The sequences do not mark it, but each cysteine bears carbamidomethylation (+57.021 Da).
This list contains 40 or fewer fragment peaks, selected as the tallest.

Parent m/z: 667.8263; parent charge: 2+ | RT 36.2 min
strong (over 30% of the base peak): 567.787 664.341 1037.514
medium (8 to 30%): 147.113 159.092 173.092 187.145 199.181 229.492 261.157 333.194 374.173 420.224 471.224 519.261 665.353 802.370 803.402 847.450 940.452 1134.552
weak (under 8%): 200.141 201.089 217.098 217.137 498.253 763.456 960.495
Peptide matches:
#1 EAPPFEPFSWK, probability 0.99
Calculated mass: 1333.6343 Da
Intensity explained: 72%
Bonds covered: 7 of 10
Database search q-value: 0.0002
Neutral mass: 1333.638 Da
Residues the ladder does not order: E1-A2, F5-E6, P7-F8
Peak assignments:
567.787  y9++
1037.514  y8
664.341  y5
147.113  y1
519.261  y8++
159.092  immonium W
333.194  y2
940.452  y7
471.224  internal PPFE
173.092  a2
374.173  internal PFE
1134.552  y9
420.224  y3
201.089  b2

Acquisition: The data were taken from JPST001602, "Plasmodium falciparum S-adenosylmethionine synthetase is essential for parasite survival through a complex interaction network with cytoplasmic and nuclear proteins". The sample: organism: Plasmodium falciparum; strain: NF54; extract: streptavidin pull-down of biotinylated proteins; method: nanoLC-MS/MS Orbitrap Exploris 480 DDA positive mode. Proteolysis was carried out with trypsin. The experiment used HCD for fragmentation.